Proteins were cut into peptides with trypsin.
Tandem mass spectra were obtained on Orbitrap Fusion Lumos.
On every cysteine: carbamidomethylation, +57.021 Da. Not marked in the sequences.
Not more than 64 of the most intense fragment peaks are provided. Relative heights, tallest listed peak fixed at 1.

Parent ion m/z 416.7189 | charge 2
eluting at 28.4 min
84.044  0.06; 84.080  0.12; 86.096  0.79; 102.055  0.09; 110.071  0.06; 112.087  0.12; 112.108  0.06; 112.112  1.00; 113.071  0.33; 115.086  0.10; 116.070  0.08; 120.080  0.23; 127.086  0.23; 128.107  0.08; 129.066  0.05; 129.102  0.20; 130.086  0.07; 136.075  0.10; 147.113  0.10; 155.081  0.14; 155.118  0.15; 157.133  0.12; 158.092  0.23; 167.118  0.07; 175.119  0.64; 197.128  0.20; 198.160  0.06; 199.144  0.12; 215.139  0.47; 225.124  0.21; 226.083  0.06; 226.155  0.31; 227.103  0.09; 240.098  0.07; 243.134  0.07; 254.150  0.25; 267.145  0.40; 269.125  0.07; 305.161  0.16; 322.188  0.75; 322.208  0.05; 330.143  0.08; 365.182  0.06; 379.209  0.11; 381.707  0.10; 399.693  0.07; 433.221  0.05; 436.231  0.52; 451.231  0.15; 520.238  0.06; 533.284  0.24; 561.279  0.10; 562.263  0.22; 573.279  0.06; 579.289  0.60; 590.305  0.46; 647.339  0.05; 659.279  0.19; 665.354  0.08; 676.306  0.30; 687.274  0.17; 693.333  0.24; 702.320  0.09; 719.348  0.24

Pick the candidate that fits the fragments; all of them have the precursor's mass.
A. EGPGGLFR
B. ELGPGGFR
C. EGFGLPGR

B
Per candidate, the matched b and y ions number 2 for A, 8 for B and 1 for C.

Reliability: firm
Assignments: 175.119: y1 | 322.188: y2 | 379.209: y3 | 436.231: y4 | 533.284: y5 | 267.145: y5^2 | 590.305: y6 | 243.134: b2 | 158.092: y1-NH3 | 305.161: y2-NH3 | 573.279: y6-NH3 | 225.124: b2-H2O | 102.055: a1 | 215.139: a2 | 127.086: GP-CO internal | 155.081: GP internal | 269.125: GPGG internal | 84.044: imm E-H2O | 86.096: imm L/I | 112.087: imm R-NH3 | 120.080: imm F